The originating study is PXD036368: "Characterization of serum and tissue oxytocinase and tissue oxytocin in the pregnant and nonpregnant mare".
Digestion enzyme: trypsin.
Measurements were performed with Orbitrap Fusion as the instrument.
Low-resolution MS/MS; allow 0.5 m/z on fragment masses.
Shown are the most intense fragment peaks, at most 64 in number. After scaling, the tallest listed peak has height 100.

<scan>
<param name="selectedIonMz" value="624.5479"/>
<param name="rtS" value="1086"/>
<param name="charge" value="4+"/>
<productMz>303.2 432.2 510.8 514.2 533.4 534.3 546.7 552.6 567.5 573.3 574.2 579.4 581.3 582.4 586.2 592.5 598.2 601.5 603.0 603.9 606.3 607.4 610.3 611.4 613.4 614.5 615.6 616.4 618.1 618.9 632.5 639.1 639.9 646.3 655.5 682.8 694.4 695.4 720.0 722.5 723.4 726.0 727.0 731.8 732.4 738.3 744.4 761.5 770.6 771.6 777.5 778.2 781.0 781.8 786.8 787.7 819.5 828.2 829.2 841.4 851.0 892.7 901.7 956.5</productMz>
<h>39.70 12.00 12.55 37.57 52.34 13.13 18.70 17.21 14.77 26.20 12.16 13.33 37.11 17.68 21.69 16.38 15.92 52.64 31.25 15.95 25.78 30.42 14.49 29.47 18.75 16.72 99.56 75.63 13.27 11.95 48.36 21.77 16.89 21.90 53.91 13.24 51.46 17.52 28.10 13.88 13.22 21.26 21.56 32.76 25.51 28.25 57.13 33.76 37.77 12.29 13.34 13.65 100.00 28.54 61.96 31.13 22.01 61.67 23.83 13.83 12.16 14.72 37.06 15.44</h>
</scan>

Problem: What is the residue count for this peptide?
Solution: Its length is 20 residues.

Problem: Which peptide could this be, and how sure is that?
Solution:
  HQEGEIFDTEKEKYEVTEQR	99%

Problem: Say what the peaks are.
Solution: 303.2 (y2) | 432.2 (y3) | 514.2 (y12+++) | 533.4 (y4) | 534.3 (y4 iso1) | 581.3 (b5) | 582.4 (b5 iso1) | 601.5 (y14+++) | 632.5 (y5) | 655.5 (y10++) | 694.4 (b6) | 695.4 (b6 iso1) | 720.0 (y11++) | 722.5 (b12++) | 731.8 (b18+++) | 761.5 (y6) | 770.6 (y12++) | 777.5 (b13-H2O++) | 786.8 (b13++ or y19+++) | 828.2 (y13++) | 841.4 (b7) | 901.7 (y14++) | 956.5 (b8)

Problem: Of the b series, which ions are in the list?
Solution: b5, b6, b7, b8, b12 and b18.

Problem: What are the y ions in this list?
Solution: y2, y3, y4, y5, y6, y10, y11, y12, y13 and y14.

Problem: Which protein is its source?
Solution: 60S ribosomal protein L6 (A0A9L0TLM5), residues 258 to 277 (shared; other genes: 6).

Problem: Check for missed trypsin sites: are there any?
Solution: Total missed: 2 (after K11 and K13).